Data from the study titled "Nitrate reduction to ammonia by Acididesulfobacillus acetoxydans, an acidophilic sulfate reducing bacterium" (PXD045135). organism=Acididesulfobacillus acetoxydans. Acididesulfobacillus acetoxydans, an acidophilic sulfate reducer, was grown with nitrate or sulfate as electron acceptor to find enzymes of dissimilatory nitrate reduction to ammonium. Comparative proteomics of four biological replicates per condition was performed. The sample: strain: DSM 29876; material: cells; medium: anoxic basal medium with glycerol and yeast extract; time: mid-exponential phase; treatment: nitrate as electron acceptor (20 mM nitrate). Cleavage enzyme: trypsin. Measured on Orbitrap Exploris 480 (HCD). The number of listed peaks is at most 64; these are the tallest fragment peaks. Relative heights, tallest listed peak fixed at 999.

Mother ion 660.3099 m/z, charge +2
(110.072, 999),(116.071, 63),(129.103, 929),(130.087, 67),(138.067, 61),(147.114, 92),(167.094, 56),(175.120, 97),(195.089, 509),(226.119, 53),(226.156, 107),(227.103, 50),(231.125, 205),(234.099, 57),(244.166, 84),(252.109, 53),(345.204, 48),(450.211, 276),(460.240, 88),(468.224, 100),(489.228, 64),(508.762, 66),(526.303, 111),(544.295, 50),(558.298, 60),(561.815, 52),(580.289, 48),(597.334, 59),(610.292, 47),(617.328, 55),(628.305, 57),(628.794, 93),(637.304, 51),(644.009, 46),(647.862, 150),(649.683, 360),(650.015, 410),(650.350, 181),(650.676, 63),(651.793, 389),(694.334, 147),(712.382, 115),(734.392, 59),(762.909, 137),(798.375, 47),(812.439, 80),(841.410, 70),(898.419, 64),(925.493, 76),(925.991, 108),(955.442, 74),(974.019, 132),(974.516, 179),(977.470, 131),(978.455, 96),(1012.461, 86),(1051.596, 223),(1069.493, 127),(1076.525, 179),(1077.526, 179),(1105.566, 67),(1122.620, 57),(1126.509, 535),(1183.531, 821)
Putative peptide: TPDAHFM(ox)TEVR, probability 90%
Modifications: oxidation on M7
Cleavages seen: 3 of 10
From protein: nitrate reductase (quinone) (DEACI_1355, A0A8S0WF62)
Protein positions: 265-275
Fragment assignments:
(110.072, 999) = immonium H,(116.071, 63) = unknown,(129.103, 929) = unknown,(130.087, 67) = unknown,(138.067, 61) = unknown,(147.114, 92) = unknown,(167.094, 56) = unknown,(175.120, 97) = y1,(195.089, 509) = unknown,(226.119, 53) = unknown,(226.156, 107) = unknown,(227.103, 50) = unknown,(231.125, 205) = unknown,(234.099, 57) = unknown,(244.166, 84) = unknown,(252.109, 53) = unknown,(345.204, 48) = unknown,(450.211, 276) = unknown,(460.240, 88) = unknown,(468.224, 100) = y7 2+,(489.228, 64) = unknown,(508.762, 66) = unknown,(526.303, 111) = unknown,(544.295, 50) = unknown,(558.298, 60) = unknown,(561.815, 52) = unknown,(580.289, 48) = unknown,(597.334, 59) = unknown,(610.292, 47) = unknown,(617.328, 55) = unknown,(628.305, 57) = precursor-CH4SO 2+,(628.794, 93) = unknown,(637.304, 51) = unknown,(644.009, 46) = unknown,(647.862, 150) = unknown,(649.683, 360) = unknown,(650.015, 410) = unknown,(650.350, 181) = unknown,(650.676, 63) = unknown,(651.793, 389) = precursor-NH3 2+,(694.334, 147) = unknown,(712.382, 115) = unknown,(734.392, 59) = unknown,(762.909, 137) = unknown,(798.375, 47) = y6,(812.439, 80) = unknown,(841.410, 70) = unknown,(898.419, 64) = unknown,(925.493, 76) = unknown,(925.991, 108) = unknown,(955.442, 74) = unknown,(974.019, 132) = unknown,(974.516, 179) = unknown,(977.470, 131) = unknown,(978.455, 96) = unknown,(1012.461, 86) = unknown,(1051.596, 223) = unknown,(1069.493, 127) = unknown,(1076.525, 179) = unknown,(1077.526, 179) = unknown,(1105.566, 67) = unknown,(1122.620, 57) = unknown,(1126.509, 535) = unknown,(1183.531, 821) = unknown